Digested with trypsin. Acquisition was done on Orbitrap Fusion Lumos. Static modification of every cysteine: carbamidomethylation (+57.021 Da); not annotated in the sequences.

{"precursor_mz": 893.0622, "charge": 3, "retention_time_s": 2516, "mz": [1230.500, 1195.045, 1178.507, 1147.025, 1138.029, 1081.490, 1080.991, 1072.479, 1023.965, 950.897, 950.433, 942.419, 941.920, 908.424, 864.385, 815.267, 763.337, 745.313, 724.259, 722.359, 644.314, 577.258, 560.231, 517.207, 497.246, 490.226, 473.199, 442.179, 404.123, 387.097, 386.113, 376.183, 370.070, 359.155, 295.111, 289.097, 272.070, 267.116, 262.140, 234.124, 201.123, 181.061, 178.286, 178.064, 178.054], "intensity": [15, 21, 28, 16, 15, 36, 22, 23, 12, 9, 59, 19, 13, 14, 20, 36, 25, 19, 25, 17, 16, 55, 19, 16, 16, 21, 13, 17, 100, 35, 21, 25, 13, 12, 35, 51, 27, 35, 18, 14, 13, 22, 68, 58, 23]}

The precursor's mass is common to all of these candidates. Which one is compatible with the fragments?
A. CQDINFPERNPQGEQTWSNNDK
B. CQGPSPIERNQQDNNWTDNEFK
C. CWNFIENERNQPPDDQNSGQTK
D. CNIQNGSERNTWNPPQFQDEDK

A, sequence CQDINFPERNPQGEQTWSNNDK. Matched b and y ions by option: 14 for A, 2 for B, 0 for C and 2 for D.

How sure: 99%
Annotated peaks: 262.140 = y(2) +DK, 376.183 = y(3) +N, 490.226 = y(4) +N, 577.258 = y(5) +S, 763.337 = y(6) +W, 864.385 = y(7) +T, 1178.507 = y(10) +GEQ, 950.433 = y(16)²⁺, 1023.965 = y(17)²⁺ +F, 1080.991 = y(18)²⁺ +N, 1195.045 = y(20)²⁺ +DI, 289.097 = b(2) +CQ, 404.123 = b(3) +D, 517.207 = b(4) +I, 359.155 = y(3)-NH3, 473.199 = y(4)-NH3, 560.231 = y(5)-NH3, 941.920 = y(16)-NH3²⁺, 1072.479 = y(18)-NH3²⁺, 272.070 = b(2)-NH3, 386.113 = b(3)-H2O, 387.097 = b(3)-NH3, 497.246 = int. PERN, 722.359 = int. PERNPQ, 942.419 = y(16)-NH3²⁺ 13C, 1081.490 = y(18)²⁺ 13C